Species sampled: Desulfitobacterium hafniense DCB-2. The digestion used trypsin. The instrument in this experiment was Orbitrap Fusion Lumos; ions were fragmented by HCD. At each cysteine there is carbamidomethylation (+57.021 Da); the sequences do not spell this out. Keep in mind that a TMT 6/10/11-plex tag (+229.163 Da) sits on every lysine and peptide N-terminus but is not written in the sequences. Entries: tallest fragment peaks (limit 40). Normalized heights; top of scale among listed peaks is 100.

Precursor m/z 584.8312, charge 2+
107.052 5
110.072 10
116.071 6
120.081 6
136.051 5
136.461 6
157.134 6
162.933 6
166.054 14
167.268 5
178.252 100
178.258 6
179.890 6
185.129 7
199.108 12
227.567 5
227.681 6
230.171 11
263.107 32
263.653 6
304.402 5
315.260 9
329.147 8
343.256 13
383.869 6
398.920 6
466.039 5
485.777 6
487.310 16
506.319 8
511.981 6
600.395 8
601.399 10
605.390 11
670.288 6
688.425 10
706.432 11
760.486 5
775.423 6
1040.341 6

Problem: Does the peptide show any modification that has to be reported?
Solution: Yes. Reportable: oxidation on M8.

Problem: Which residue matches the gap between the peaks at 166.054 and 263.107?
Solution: Gap 97.053: proline (P), residue mass 97.053.

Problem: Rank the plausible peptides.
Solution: LYVTISPM[Oxidation] (99%)

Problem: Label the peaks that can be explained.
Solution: 166.054 y1, 199.108 y2-64, 230.171 cleaved tag, 263.107 y2, 315.260 a1, 343.256 b1, 506.319 b2, 605.390 b3, 688.425 b4-18, 706.432 b4

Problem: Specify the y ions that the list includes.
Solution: y1 and y2.

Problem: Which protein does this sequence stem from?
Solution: Cupin 2 conserved barrel domain protein (Dhaf_2888, B8FXJ2), residues 97 to 104.